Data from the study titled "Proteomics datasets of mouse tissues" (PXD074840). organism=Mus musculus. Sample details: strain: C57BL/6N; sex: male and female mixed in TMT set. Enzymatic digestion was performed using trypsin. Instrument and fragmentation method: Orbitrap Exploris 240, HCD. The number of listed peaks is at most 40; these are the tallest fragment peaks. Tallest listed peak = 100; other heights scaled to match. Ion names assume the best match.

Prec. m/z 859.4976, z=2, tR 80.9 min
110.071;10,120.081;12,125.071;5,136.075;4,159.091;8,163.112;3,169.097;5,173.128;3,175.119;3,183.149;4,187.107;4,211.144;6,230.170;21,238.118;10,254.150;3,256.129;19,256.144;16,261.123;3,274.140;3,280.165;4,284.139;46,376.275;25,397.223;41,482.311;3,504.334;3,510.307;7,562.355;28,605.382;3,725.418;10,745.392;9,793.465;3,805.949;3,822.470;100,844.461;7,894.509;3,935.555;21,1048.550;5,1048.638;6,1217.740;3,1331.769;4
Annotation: y1 +K(tmt) (376.275) | y2 +W (562.355) | y3 +Y (725.418) | y4 +P (822.470) | y5 +L (935.555) | y6 +L (1048.638) | y8 +PW (1331.769) | b2 +VS (187.107) | b3 +S (274.140) | b2-H2O (169.097) | b3-H2O (256.129) | internal LP-CO (183.149) | internal LP (211.144) | internal PW-CO (256.144) | internal PY (261.123) | internal PW (284.139) | internal LPW (397.223) | internal LPWL (510.307) | Y immonium (136.075) | W immonium (159.091) | cleaved tag (230.170)
Putative peptide: VSSLPWLLPYWK(tmt) [very strong]
Calculated monoisotopic mass: 1716.9806 Da | Error: +0.0 ppm | Intensity explained: 80% | Bonds covered: 9 of 11 | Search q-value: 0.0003 | Taxon: Mus musculus | Precursor neutral mass: 1716.981 Da